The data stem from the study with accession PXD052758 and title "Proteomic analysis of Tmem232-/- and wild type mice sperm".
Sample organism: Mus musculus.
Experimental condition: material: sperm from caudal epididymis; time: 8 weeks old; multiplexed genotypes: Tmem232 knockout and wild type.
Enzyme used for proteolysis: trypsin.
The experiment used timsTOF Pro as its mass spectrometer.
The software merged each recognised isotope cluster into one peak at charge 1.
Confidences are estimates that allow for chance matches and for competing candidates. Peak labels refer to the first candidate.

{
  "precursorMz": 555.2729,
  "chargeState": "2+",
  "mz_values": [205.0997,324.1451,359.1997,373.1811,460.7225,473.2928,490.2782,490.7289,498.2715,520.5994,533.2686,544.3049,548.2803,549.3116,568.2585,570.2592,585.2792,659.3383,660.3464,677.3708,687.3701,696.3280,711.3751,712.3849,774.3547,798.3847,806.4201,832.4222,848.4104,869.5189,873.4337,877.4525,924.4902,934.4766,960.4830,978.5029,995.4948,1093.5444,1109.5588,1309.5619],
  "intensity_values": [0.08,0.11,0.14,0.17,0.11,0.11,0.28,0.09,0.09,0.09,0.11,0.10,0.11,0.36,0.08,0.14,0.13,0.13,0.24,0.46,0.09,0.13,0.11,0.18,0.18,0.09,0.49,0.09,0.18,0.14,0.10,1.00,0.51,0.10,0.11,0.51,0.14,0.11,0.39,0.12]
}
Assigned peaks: 205.0997 (a2); 549.3116 (y4); 660.3464 (y5-NH3); 677.3708 (y5); 806.4201 (y6); 877.4525 (y7); 960.4830 (y8-H2O); 978.5029 (y8)
Peptide: MTAEQFLNR - confident, 99%
Modifications: none; Formula: C47H76N14O15S; Theoretical neutral mass: 1108.5335 Da; Error: -2.1 ppm; Matched intensity: 41%; Bonds covered: 5 of 8; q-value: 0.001; Protein: UBX domain-containing protein 11 (Ubxn11, Q9D572); Neutral mass: 1108.531 Da; Stretches of unproven order: F6-R9